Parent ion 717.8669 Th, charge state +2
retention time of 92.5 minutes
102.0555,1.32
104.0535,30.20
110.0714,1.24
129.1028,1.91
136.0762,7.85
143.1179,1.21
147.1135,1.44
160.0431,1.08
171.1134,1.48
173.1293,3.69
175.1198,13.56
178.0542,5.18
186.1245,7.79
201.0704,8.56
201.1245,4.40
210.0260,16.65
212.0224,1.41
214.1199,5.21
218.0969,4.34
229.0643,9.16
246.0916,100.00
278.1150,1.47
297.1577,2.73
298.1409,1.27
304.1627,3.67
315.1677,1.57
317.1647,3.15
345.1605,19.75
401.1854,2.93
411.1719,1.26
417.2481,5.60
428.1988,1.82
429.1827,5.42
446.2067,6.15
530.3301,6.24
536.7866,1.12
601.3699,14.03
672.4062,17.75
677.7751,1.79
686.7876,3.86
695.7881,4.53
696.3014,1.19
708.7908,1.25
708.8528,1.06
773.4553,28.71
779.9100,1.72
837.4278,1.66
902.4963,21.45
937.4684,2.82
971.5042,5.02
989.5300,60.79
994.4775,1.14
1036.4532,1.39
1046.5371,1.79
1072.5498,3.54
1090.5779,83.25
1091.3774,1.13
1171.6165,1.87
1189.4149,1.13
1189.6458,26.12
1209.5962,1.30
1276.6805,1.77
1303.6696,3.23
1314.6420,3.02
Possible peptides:
  MNVTSETAALLER (near certain, 99%)
Calculated mass: 1433.7184 Da
Mass error: +0.6 ppm
Bonds covered: 11 of 12
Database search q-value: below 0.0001
Residues the ladder does not order: M1-N2
Ion assignments: 102.0555 is E immonium | 104.0535 is M immonium | 173.1293 is internal VT-CO | 175.1198 is y1 | 186.1245 is internal NV-CO | 201.1245 is internal VT | 214.1199 is internal NV | 218.0969 is a2 | 229.0643 is b2-NH3 | 246.0916 is b2 | 297.1577 is internal NVT-H2O | 304.1627 is y2 | 315.1677 is internal NVT | 317.1647 is a3 | 345.1605 is b3 | 417.2481 is y3 | 428.1988 is b4-H2O | 429.1827 is b4-NH3 | 446.2067 is b4 | 530.3301 is y4 | 536.7866 is y10-H2O 2+ | 601.3699 is y5 | 672.4062 is y6 | 773.4553 is y7 | 902.4963 is y8 | 989.5300 is y9 | 1090.5779 is y10 | 1189.6458 is y11

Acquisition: The proteins underwent trypsin digestion. Instrument = Q Exactive.